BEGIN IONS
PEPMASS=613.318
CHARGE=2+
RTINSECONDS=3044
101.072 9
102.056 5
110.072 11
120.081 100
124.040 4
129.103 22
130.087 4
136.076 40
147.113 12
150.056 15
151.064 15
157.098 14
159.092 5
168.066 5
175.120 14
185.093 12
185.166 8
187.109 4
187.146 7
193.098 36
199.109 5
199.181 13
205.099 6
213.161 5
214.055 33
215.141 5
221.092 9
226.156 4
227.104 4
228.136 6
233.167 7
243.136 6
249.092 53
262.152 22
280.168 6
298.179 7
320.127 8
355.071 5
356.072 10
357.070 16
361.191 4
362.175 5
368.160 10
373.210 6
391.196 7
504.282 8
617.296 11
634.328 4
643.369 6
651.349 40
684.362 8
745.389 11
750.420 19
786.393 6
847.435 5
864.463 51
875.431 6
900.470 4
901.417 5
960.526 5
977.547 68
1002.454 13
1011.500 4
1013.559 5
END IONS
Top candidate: TM[+15.9949]INVFLESR (very high)
Modified residues: oxidation on M2
Formula: C53H88N14O17S
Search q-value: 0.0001
Measured neutral mass: 1224.621 Da
Order not shown by the fragments: T1-M2
Annotated peaks:
175.12  y1 +R
262.15  y2 +S
391.20  y3 +E
504.28  y4 +L
651.35  y5 +F
750.42  y6 +V
864.46  y7 +N
977.55  y8 +I
249.09  b2 +TM[+15.9949]
362.18  b3 +I
634.33  y5-NH3
847.44  y7-NH3
960.53  y8-NH3
185.09  b2-CH4SO
298.18  b3-CH4SO
215.14  internal LE-CO
228.14  internal IN
243.14  internal LE
361.19  internal NVF
102.06  imm E
120.08  imm F

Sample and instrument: Sample: Saccharomyces cerevisiae. Protease used: trypsin. Ion dissociation was performed by HCD.